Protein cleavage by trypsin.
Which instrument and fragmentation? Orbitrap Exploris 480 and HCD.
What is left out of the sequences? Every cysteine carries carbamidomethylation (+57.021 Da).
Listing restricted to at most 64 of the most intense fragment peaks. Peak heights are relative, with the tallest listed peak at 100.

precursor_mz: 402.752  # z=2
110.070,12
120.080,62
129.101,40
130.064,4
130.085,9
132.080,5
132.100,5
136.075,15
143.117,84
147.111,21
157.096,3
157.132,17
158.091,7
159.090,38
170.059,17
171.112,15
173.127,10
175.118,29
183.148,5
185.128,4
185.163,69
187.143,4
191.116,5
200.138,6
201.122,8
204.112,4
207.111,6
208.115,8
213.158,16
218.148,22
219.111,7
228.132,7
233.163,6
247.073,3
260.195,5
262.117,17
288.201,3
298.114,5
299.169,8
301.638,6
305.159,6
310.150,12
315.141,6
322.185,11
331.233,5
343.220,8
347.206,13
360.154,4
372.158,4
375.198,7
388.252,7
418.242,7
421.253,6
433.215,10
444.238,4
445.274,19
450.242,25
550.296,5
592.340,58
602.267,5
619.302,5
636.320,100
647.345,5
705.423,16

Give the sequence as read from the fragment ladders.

The precursor appears at m/z 402.752 with charge 2+; its neutral mass is 803.489 Da.

y-ion ladder, read starting at the C-terminus, from H2O plus a proton (19.018):
y1 147.111: +128.093 = K
y2 218.148: +71.037 = A
y3 331.233: +113.085 = L/I
y4 388.252: +57.019 = G
y5 445.274: +57.022 = G
y6 592.340: +147.066 = F
y7 705.423: +113.083 = L/I
MH+ exceeds the last y ion by 99.07, corresponding to V

The peptide VLFGGLAK is the match, with a theoretical mass of 803.491 Da. Note that the steps do not separate L from I.

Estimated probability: 0.99
Peak assignments:
- y1, 147.111
- y2, 218.148
- y3, 331.233
- y4, 388.252
- y5, 445.274
- y6, 592.340
- y7, 705.423
- b2, 213.158
- y1-H2O, 129.101
- y1-NH3, 130.085
- y2-H2O, 200.138
- y2-NH3, 201.122
- a2, 185.163
- GGL internal, 228.132
- FGG internal, 262.117
- GGLA internal, 299.169
- LFGG internal, 375.198
- immonium F, 120.080